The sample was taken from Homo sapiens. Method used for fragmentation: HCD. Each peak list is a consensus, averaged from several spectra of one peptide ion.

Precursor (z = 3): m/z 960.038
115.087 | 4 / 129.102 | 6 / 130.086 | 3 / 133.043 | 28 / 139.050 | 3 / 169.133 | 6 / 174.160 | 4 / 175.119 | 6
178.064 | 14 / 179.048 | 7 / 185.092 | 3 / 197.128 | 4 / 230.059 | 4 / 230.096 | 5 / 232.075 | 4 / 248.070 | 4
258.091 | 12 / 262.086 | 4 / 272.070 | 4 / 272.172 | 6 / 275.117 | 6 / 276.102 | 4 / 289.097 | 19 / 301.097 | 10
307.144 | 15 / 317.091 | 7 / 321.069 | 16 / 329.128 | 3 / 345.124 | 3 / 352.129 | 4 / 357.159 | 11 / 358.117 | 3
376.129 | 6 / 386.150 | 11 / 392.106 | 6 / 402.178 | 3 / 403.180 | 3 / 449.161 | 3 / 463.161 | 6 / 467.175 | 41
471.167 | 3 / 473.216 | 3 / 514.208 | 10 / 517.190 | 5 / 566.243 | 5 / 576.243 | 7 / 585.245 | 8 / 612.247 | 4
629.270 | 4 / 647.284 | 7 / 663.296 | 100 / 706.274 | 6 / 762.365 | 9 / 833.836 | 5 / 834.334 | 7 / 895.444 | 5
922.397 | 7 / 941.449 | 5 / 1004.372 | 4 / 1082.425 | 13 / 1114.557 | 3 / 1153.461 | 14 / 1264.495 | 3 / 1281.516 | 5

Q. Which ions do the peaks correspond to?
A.
  307.144 y(2)+
  467.175 y(3)+
  566.243 y(4)+
  663.296 y(5)+
  762.365 y(6)+
  922.397 y(7)+
  1082.425 y(8)+
  1153.461 y(9)+
  1281.516 y(10)+
  833.836 y(13)++
  463.161 b(4)+
  576.243 b(5)+
  647.284 b(6)+
  129.102 y(1)-H2O+
  130.086 y(1)-NH3+
  449.161 y(3)-H2O+
  1264.495 y(10)-NH3+
  317.091 b(3)-H2O+
  629.270 b(6)-H2O+
  169.133 int VP-CO
  185.092 int SP
  197.128 int VP
  230.059 int SC[Carbamidomethyl]-H2O
  230.096 int PC[Carbamidomethyl]-CO
  232.075 int AC[Carbamidomethyl]
  248.070 int SC[Carbamidomethyl]
  258.091 int PC[Carbamidomethyl]
  289.097 int C[Carbamidomethyl]Q
  321.069 int C[Carbamidomethyl]C[Carbamidomethyl]
  345.124 int SPC[Carbamidomethyl]
  357.159 int C[Carbamidomethyl]VP
  358.117 int SC[Carbamidomethyl]Q-H2O
  376.129 int SC[Carbamidomethyl]Q
  386.150 int PC[Carbamidomethyl]Q
  392.106 int AC[Carbamidomethyl]C[Carbamidomethyl]
  402.178 int C[Carbamidomethyl]QL
  473.216 int C[Carbamidomethyl]QLA
  514.208 int PC[Carbamidomethyl]QQ
  517.190 int C[Carbamidomethyl]C[Carbamidomethyl]VP
  585.245 int PC[Carbamidomethyl]QQA
  133.043 imm(C(cam))
  834.334 y(13)++ isotope

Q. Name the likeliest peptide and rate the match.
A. SSC[Carbamidomethyl]QLAC[Carbamidomethyl]C[Carbamidomethyl]ASSPC[Carbamidomethyl]QQAC[Carbamidomethyl]C[Carbamidomethyl]VPVC[Carbamidomethyl]C[Carbamidomethyl]K - confident, 99%

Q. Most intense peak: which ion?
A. m/z 663.296 is y(5)+: the last 5 residues (PVCCK), charge 1+.